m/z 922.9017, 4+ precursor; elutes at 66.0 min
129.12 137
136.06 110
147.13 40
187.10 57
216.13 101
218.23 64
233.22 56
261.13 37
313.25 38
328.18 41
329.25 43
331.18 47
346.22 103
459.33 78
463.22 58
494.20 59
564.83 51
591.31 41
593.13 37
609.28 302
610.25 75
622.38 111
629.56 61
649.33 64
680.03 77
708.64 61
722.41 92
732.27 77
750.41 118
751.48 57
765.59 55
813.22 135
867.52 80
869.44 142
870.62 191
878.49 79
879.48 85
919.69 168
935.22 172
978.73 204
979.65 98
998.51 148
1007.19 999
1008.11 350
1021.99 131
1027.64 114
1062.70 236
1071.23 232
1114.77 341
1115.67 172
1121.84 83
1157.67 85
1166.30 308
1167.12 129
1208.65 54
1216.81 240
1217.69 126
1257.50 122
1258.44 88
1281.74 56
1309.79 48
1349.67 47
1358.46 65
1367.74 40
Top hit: SKDYDPYSDGETCSQGSEDNFDKELQQYIQAK
Assignment confidence: firm
PTMs: none; Calculated mass: 3687.5795 Da; Matched intensity: 65%; Cleavages seen: 23 of 31; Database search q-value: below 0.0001; From protein: Zinc finger CCCH domain-containing protein 8 (Zc3h8, Q9JJ48); Residues: 78-109; Organism: Mus musculus
Fragment matches: 129.12 -> y1-H2O, 136.06 -> imm. Y, 147.13 -> y1, 216.13 -> b2, 218.23 -> y2, 313.25 -> b3-H2O, 328.18 -> y3-H2O, 329.25 -> y3-NH3, 331.18 -> b3, 346.22 -> y3, 459.33 -> y4, 494.20 -> b4, 564.83 -> b10++, 591.31 -> b5-H2O, 609.28 -> b5, 610.25 -> b5 13C, 622.38 -> y5, 680.03 -> b12++, 750.41 -> y6, 751.48 -> y6 13C, 813.22 -> y13++, 867.52 -> b16++, 869.44 -> b7, 870.62 -> y14++, 878.49 -> y7, 978.73 -> y16++, 1007.19 -> y17++, 1027.64 -> y27+++, 1071.23 -> y18++, 1114.77 -> y19++, 1166.30 -> y20++, 1216.81 -> y21++, 1257.50 -> b11, 1258.44 -> b11 13C, 1309.79 -> y23++, 1349.67 -> b24++, 1358.46 -> b12

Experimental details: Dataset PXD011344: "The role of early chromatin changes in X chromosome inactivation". The sample analysed here came from Mus musculus. Cleavage enzyme: trypsin. These are HCD spectra acquired on Orbitrap Fusion. Fragment masses are of low resolution, good to about 0.5 m/z.